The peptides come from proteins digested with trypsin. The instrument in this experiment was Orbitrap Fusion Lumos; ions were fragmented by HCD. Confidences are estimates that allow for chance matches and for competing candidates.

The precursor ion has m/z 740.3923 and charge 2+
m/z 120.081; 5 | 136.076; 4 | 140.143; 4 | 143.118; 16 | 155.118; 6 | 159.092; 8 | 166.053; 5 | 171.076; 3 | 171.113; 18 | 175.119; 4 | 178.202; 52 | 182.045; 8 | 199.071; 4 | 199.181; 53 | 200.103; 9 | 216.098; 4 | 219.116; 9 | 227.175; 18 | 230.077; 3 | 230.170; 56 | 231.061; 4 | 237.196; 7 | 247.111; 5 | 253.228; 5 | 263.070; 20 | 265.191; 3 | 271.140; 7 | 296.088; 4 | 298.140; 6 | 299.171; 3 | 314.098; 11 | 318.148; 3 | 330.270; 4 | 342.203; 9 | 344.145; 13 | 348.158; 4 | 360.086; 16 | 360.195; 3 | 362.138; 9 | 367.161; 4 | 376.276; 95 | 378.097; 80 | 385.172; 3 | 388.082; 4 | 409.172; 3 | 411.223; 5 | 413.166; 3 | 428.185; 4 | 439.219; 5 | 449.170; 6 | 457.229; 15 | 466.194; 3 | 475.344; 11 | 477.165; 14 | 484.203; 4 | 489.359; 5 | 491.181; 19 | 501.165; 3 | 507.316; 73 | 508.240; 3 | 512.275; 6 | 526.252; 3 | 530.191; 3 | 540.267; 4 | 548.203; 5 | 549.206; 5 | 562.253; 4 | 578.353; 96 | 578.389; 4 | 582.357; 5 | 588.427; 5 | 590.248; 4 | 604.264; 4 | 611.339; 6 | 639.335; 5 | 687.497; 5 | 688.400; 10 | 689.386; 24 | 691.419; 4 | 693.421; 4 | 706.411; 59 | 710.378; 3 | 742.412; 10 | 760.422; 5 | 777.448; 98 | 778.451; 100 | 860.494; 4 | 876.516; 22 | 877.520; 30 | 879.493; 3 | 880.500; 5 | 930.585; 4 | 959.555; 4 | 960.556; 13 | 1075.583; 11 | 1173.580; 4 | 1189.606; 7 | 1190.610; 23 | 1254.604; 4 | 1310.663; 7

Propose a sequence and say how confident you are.
LIDDM[+15.9949]VAQAMK[+229.1629]
Match confidence: very strong
Lower-ranked matches: none

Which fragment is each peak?
777.448 y5
578.353 y3
376.276 y1
378.097 internal DDM[+15.9949]
507.316 y2
706.411 y4
230.170 tag ion
199.181 a2
689.386 y4-NH3
876.516 y6
263.070 internal DM[+15.9949]
491.181 internal IDDM[+15.9949]
227.175 b2
171.113 internal VA
143.118 internal VA-CO
457.229 b4
477.165 internal DDM[+15.9949]V
344.145 internal IDD
688.400 y4-H2O
342.203 b3
362.138 internal DM[+15.9949]V
219.116 internal M[+15.9949]V-CO
200.103 internal AQ
1189.606 y9-CH4SO
271.140 internal AQA
512.275 y7++
639.335 b6-CH4SO
760.422 y5-NH3
247.111 internal M[+15.9949]V
439.219 b4-H2O
959.555 y7-CH4SO
540.267 b5-CH4SO
604.264 b5
231.061 internal DD
318.148 internal M[+15.9949]VA
299.171 internal VAQ

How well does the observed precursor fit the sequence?
That is an error of +1.7 ppm, since the calculated m/z is 740.3911.

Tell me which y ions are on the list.
y1, y2, y3, y4, y5, y6 and y7.